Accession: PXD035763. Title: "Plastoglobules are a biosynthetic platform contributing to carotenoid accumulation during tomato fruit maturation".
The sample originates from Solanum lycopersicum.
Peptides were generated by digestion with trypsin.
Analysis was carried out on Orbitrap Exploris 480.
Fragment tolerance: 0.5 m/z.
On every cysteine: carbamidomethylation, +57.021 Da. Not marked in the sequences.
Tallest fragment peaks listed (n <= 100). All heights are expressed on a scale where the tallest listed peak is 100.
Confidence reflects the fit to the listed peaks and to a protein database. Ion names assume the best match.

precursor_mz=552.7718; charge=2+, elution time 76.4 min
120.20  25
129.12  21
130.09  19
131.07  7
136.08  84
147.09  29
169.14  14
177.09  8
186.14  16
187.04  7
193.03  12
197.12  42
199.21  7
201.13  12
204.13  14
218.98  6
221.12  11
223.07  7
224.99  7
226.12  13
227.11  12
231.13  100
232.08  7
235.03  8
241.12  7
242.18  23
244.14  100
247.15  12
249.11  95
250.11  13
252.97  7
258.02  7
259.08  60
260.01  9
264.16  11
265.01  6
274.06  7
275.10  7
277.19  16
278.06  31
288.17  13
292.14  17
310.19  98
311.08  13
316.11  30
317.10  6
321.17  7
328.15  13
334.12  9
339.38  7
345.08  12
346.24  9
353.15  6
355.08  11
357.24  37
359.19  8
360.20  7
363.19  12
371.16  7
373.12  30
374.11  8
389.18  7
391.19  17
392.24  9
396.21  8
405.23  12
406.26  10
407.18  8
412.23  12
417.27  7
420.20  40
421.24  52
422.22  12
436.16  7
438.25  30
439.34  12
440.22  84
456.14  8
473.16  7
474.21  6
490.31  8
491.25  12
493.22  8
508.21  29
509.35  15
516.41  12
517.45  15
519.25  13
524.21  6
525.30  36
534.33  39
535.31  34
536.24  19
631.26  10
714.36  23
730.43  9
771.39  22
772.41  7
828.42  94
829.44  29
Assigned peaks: y1 +K (147.09); y2 +Y (310.19); y3 +Q (438.25); y5 +YL (714.36); y6 +G (771.39); y7 +G (828.42); b2 +EF (277.19); b3 +G (334.12); b4 +G (391.19); y1-18 (129.12); y2-18 (292.14); y3-18 (420.20); b2-18 (259.08); b3-18 (316.11); b4-18 (373.12); a2 (249.11); Imm-F (120.20); Imm-Y (136.08); b4-18 iso1 (374.11); y3 iso1 (439.34); y6 iso1 (772.41); y7 iso1 (829.44)
Plausible peptides:
  EFGGYLQYK 0.99
Modified residues: none | Calculated mass: 1103.5288 Da | Precursor mass error: +0.3 ppm | Matched intensity: 39% | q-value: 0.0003 | Precursor neutral mass: 1103.529 Da | Residues whose order the peaks leave open: E1-F2, Y5-L6